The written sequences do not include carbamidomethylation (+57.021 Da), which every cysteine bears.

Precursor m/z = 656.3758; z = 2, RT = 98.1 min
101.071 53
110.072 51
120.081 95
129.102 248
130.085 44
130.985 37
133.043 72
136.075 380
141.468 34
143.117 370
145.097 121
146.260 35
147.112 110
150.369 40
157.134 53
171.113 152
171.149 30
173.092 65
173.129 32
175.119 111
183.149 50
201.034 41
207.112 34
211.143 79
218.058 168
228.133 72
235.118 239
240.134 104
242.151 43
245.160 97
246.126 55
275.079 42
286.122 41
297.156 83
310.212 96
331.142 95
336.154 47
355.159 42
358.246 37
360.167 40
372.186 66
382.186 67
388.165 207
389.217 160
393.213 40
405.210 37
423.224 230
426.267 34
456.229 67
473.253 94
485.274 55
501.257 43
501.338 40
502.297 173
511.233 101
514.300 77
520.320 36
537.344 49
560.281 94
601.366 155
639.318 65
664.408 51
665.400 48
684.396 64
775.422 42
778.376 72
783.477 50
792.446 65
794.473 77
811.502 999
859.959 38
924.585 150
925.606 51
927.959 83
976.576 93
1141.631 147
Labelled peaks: {"811.502": "y(7)", "143.117": "a(2)", "129.102": "y(1)-H2O", "388.165": "b(4)", "502.297": "y(4)", "218.058": "internal GC", "389.217": "y(3)", "601.366": "y(5)", "171.113": "b(2)", "924.585": "y(8)", "1141.631": "y(10)", "147.112": "y(1)", "310.212": "internal PIV", "331.142": "internal IGC", "211.143": "internal LP", "794.473": "y(7)-NH3", "133.043": "immonium C(cam)", "228.133": "b(3)", "372.186": "y(3)-NH3", "792.446": "b(8)-H2O", "485.274": "y(4)-NH3", "101.071": "immonium Q", "183.149": "internal LP-CO", "665.400": "internal PIVLNQ", "130.085": "y(1)-NH3", "360.167": "a(4)"}
First choice: GIGCLPIVLNQK
Estimated confidence: high
Mods: only the fixed ones; Formula: C58H102N16O16S; Calculated monoisotopic mass: 1310.7380 Da; Precursor error: -0.8 ppm; Share of listed intensity explained: 52%; Bond coverage: 8 of 11; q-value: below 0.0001; Source protein: Acetoin degradation regulation pathway protein (BATR1942_12660, A0ABN3ZBE6); Organism: Bacillus atrophaeus; Neutral mass: 1310.737 Da

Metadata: The sample material stems from Bacillus atrophaeus ATCC 9372. Conditions of this sample: strain: ATCC 9372; material: spores; extract: SDS-PAGE single band, trypsin digest. Proteins were proteolysed with trypsin. MS instrument: Q Exactive HF.